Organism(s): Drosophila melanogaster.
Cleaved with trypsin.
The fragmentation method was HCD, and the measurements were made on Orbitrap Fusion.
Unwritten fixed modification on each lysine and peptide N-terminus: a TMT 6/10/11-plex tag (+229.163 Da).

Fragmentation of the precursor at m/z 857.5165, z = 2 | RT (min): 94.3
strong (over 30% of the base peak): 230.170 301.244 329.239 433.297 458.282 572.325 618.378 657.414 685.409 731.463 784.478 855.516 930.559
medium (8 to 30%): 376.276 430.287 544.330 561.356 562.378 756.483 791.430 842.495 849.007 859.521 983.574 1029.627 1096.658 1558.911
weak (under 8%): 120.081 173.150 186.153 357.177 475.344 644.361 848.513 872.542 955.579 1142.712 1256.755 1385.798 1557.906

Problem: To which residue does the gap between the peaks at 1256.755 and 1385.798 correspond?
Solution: Difference 129.043, in line with glutamate (E) (residue mass 129.043).

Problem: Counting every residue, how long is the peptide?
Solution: 12 residues in total.

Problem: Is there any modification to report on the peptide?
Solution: No modification to report.

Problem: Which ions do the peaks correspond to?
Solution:
m/z 230.170: intact tag
m/z 301.244: a1
m/z 329.239: b1
m/z 357.177: internal ENL
m/z 376.276: y1
m/z 430.287: a2
m/z 433.297: y2
m/z 458.282: b2
m/z 544.330: a3
m/z 561.356: y3
m/z 572.325: b3
m/z 618.378: y4
m/z 657.414: a4
m/z 685.409: b4
m/z 731.463: y5
m/z 756.483: a5
m/z 784.478: b5
m/z 842.495: y6-17
m/z 848.513: precursor-18^2
m/z 849.007: precursor-17^2
m/z 855.516: b6
m/z 859.521: y6
m/z 930.559: y7
m/z 955.579: a7
m/z 983.574: b7
m/z 1029.627: y8
m/z 1096.658: b8
m/z 1142.712: y9
m/z 1256.755: y10
m/z 1385.798: y11

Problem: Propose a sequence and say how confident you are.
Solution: VENLVAQLGQGK (0.99)

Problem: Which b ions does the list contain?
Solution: b1, b2, b3, b4, b5, b6, b7 and b8.

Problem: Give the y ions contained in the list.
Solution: y1, y2, y3, y4, y5, y6, y7, y8, y9, y10 and y11.

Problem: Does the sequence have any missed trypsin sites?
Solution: Missed sites: 0.

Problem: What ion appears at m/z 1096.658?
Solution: Assignment for m/z 1096.658: b8, i.e. the first 8 residues (VENLVAQL), charge 1+.